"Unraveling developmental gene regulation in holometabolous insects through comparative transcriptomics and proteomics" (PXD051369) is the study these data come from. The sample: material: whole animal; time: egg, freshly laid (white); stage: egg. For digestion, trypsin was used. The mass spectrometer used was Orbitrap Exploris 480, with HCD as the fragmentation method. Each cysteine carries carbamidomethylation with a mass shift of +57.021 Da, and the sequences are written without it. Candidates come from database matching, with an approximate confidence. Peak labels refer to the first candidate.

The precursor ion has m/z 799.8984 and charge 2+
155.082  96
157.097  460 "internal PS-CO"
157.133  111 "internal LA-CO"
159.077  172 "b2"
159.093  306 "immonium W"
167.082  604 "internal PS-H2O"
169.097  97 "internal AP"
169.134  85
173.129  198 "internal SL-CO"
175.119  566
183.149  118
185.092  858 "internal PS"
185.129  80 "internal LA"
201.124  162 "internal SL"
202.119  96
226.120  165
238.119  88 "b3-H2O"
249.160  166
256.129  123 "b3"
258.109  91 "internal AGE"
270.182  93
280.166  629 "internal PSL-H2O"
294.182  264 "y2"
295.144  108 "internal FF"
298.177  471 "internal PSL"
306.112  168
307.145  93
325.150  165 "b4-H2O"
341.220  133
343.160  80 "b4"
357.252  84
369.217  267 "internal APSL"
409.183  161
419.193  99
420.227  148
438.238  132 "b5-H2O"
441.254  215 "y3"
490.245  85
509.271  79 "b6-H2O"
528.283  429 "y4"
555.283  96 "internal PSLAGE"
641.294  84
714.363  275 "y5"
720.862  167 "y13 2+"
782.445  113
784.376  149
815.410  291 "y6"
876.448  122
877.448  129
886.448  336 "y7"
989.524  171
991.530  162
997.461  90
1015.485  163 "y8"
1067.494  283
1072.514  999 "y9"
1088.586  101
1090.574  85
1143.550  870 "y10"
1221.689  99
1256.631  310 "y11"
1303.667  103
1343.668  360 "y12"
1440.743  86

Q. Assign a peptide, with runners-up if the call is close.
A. SAPSLAGEATWSFFK (near certain, 99%)

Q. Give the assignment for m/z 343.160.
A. mz=343.160; ion=b4; description=the first 4 residues (SAPS), charge 1+

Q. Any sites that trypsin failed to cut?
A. The peptide contains none.